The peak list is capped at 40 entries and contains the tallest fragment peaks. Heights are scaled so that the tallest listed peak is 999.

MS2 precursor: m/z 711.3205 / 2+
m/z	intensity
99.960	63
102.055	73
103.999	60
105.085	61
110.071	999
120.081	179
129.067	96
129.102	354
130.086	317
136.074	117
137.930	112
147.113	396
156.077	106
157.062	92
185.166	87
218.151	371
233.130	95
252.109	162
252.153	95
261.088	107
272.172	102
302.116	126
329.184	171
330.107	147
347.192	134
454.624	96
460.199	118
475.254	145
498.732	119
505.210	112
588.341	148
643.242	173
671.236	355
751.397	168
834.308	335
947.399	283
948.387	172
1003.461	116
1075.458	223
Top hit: N[-17.0265]YSADHYLQEAK
Match confidence: fair
Explained peaks: 147.113 (y1+), 218.151 (y2+), 347.192 (y3+), 475.254 (y4+), 588.341 (y5+), 751.397 (y6+), 261.088 (b2+), 671.236 (b6+), 834.308 (b7+), 947.399 (b8+), 1075.458 (b9+), 129.102 (y1-H2O+), 130.086 (y1-NH3+), 329.184 (y3-H2O+), 330.107 (b3-H2O+), 102.055 (immonium E), 110.071 (immonium H), 136.074 (immonium Y)

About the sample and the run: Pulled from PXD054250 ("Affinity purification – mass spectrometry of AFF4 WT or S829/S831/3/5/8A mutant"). Organism of origin: Homo sapiens. Sample details: strain: HEK293T; material: cells; treatment: insulin; dose: 100 nM; time: 30 min; extract: anti-FLAG immunoprecipitation. Digestion protease: trypsin. What were the spectra measured on? Orbitrap Fusion Lumos. Charge deconvolution was applied to those fragments whose charge was readable.